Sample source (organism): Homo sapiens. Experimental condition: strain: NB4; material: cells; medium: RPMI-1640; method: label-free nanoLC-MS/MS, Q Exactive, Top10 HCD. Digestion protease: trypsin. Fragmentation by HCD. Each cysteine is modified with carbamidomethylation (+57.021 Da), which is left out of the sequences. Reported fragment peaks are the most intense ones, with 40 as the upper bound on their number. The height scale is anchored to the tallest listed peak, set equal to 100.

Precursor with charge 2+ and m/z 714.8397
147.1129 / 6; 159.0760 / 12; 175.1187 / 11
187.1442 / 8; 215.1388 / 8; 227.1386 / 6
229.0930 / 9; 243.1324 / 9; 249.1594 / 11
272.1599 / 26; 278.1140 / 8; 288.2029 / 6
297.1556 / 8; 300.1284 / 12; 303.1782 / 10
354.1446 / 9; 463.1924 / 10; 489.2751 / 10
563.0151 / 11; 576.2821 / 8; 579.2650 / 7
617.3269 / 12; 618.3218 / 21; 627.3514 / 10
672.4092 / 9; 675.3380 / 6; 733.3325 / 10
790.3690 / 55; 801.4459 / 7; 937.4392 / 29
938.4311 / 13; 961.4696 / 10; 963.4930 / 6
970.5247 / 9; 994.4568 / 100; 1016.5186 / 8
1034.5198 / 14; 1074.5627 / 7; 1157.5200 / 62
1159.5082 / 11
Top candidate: SAIYGFGDQ(deam)SNLR, fairly confident or SAIYGFGDQSN(deam)LR, doubtful
Mods: deamidation on Q9
Calculated mass: 1427.6681 Da
Matched intensity: 56%
Cleavages seen: 9 of 12
Neutral mass: 1427.665 Da
Fragment annotation, taking the likeliest candidate: y1 175.1187, y2 288.2029, y4 489.2751, y5 618.3218, y7 790.3690, y8 937.4392, y9 994.4568, y10 1157.5200, y10^2 579.2650, b2 159.0760, b3 272.1599